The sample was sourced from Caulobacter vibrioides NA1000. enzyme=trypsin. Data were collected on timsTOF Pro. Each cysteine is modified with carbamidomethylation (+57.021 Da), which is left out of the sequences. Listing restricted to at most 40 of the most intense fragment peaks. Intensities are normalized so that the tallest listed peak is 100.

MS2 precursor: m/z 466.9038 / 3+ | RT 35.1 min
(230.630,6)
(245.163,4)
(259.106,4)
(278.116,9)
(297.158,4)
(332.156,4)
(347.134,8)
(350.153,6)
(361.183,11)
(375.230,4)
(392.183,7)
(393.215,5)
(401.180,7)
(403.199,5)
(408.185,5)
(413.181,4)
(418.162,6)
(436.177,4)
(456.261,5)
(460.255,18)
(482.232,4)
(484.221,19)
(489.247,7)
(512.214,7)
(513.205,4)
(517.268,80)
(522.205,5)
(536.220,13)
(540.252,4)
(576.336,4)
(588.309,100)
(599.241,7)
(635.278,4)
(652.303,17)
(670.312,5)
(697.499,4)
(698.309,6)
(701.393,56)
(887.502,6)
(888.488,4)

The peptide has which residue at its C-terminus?
Arginine [R].

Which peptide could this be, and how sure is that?
AYGGYSVLAGVGER (confidence 0.99)

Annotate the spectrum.
230.630 = y4(2+); 278.116 = internal YGG; 361.183 = y3; 460.255 = y4; 484.221 = a5; 512.214 = b5; 517.268 = y5; 588.309 = y6; 599.241 = b6; 698.309 = b7; 701.393 = y7; 887.502 = y9

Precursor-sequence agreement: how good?
Taking 466.9053 as the calculated m/z, the error equals -3.1 ppm.

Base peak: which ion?
The peak at m/z 588.309 is y6: the last 6 residues (AGVGER), charge 1+.